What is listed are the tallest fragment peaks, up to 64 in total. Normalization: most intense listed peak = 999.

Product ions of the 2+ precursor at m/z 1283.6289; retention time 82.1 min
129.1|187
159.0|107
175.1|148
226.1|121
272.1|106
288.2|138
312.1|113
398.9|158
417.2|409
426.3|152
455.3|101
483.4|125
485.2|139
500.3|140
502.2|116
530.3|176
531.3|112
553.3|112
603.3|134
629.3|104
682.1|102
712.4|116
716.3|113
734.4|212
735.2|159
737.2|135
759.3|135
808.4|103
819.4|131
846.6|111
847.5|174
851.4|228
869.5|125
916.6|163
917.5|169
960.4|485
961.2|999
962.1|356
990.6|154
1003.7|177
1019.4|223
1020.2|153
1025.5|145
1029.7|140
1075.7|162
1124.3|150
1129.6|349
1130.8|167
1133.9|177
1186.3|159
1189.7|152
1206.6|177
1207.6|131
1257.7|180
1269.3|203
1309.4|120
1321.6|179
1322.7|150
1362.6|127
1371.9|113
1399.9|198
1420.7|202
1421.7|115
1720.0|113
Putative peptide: SAEEIGFISLVVDSESEEEVNRK
Confidence in the match: fairly confident
Molecular formula: C109H176N28O43 | Intensity explained: 35% | Cleavages seen: 9 of 22 | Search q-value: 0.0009 | Residues the ladder does not order: S1-A2, G6-F7, S9-V11, S14-K23
Fragment assignments:
* 129.1 = y1-H2O
* 159.0 = b2
* 288.2 = b3
* 417.2 = b4
* 502.2 = a5
* 530.3 = b5
* 716.3 = b7-H2O
* 734.4 = b7
* 819.4 = a8
* 847.5 = b8
* 917.5 = y16 2+ or b9-NH3
* 990.6 = y8 or y17 2+
* 1029.7 = b10-H2O
* 1075.7 = y19 2+
* 1129.6 = b11-NH3
* 1130.8 = b11-NH3 isotope
* 1206.6 = y10
* 1207.6 = y10 isotope
* 1321.6 = y11
* 1322.7 = y11 isotope
* 1420.7 = y12
* 1421.7 = y12 isotope
* 1720.0 = y15

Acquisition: The sample was sourced from Mus musculus. Sample details: strain: TX1072 female embryonic stem cell line or derived clone; material: embryonic stem cell nuclear extract; extract: anti-FLAG immunoprecipitation, on-bead digest. Proteins were subjected to digestion with trypsin. Run on Orbitrap Fusion, fragmented with HCD. Low-resolution MS/MS; allow 0.5 m/z on fragment masses.